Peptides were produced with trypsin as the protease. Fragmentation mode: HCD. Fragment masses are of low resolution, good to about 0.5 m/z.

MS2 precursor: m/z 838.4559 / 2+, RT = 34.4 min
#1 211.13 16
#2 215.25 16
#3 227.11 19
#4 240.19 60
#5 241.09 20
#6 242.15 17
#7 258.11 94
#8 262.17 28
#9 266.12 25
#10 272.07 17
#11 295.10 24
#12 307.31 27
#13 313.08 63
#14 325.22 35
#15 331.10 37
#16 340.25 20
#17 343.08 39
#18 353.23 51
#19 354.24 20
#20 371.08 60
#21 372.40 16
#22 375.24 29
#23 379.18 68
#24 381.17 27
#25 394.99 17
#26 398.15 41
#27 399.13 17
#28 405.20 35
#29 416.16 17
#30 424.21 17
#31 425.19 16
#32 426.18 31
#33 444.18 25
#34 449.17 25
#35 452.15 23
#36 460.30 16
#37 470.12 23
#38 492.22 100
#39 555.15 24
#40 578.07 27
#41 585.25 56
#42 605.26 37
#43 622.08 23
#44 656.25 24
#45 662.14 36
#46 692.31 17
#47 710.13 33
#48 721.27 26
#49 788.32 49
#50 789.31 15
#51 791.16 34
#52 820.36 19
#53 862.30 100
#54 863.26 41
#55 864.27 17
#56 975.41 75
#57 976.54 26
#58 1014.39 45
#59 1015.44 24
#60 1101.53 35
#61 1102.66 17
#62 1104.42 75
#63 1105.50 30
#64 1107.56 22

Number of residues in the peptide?
It has 15 residues.

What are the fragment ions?
258.11	b2
371.08	b3
585.25	y5
353.23	b3-H2O
343.08	a3
710.13	y13²⁺
375.24	y3
262.17	y2
656.25	y6
452.15	b4-H2O
470.12	b4
1107.56	y10

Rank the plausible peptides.
EQIVVQDAHAPIIDK, 0.99

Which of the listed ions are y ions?
y2, y3, y5, y6, y10 and y13.